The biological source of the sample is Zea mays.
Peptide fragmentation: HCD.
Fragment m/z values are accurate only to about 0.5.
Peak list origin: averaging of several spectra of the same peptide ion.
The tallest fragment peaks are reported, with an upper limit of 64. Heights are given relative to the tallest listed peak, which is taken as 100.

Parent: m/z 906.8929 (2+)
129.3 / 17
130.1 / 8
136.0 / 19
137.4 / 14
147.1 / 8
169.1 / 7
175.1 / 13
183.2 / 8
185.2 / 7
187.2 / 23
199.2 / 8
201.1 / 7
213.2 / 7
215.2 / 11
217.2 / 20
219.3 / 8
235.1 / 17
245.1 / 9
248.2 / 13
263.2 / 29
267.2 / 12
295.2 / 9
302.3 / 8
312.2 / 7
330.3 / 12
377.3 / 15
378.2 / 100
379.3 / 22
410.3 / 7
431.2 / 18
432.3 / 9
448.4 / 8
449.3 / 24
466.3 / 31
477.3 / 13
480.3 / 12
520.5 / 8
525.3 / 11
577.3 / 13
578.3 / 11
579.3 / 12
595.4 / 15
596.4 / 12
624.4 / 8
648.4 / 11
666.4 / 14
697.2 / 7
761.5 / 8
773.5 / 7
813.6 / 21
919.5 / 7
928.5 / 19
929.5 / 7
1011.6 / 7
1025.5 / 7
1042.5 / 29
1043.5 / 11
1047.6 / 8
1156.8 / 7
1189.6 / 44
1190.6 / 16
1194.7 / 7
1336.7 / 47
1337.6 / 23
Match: FDDVFFNDFAESMTK, 0.99
PTMs: none | Formula: C83H113N17O27S | Calculated mass: 1811.7713 Da | Bond coverage: 13 of 14 | Stretches of unproven order: F1-D2
Identified fragments:
129.3 / 17 = ?
130.1 / 8 = ?
136.0 / 19 = ?
137.4 / 14 = ?
147.1 / 8 = y1+
169.1 / 7 = ?
175.1 / 13 = ?
183.2 / 8 = ?
185.2 / 7 = ?
187.2 / 23 = ?
199.2 / 8 = ?
201.1 / 7 = ?
213.2 / 7 = ?
215.2 / 11 = ?
217.2 / 20 = ?
219.3 / 8 = ?
235.1 / 17 = a2+
245.1 / 9 = b2-H2O+
248.2 / 13 = y2+
263.2 / 29 = b2+
267.2 / 12 = ?
295.2 / 9 = ?
302.3 / 8 = ?
312.2 / 7 = ?
330.3 / 12 = ?
377.3 / 15 = ?
378.2 / 100 = b3+
379.3 / 22 = y3+
410.3 / 7 = ?
431.2 / 18 = ?
432.3 / 9 = ?
448.4 / 8 = y4-H2O+
449.3 / 24 = a4+ or y4-NH3+
466.3 / 31 = y4+
477.3 / 13 = b4+
480.3 / 12 = ?
520.5 / 8 = ?
525.3 / 11 = ?
577.3 / 13 = y5-H2O+
578.3 / 11 = ?
579.3 / 12 = ?
595.4 / 15 = y5+
596.4 / 12 = ?
624.4 / 8 = b5+
648.4 / 11 = y6-H2O+
666.4 / 14 = y6+
697.2 / 7 = ?
761.5 / 8 = ?
773.5 / 7 = ?
813.6 / 21 = y7+
919.5 / 7 = ?
928.5 / 19 = y8+
929.5 / 7 = y8+ 13C
1011.6 / 7 = ?
1025.5 / 7 = y9-NH3+
1042.5 / 29 = y9+
1043.5 / 11 = y9+ 13C
1047.6 / 8 = ?
1156.8 / 7 = ?
1189.6 / 44 = y10+
1190.6 / 16 = y10+ 13C
1194.7 / 7 = ?
1336.7 / 47 = y11+
1337.6 / 23 = y11+ 13C